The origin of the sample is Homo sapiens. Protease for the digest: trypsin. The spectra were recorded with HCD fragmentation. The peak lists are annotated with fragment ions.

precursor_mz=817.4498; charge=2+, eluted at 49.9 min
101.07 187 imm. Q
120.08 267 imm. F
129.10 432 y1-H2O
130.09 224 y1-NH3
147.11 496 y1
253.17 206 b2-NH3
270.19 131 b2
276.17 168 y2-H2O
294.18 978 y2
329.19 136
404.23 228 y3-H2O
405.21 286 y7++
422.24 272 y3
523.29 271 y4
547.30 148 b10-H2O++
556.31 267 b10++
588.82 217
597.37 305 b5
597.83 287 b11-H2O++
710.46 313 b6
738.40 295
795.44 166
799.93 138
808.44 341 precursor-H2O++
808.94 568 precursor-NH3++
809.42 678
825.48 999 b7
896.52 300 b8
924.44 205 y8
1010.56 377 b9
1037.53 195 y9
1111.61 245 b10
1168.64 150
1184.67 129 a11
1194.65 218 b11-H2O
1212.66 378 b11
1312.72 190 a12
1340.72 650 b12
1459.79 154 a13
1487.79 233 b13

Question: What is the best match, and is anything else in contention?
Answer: LREVVLDANTTQFK
Confidence: 0.99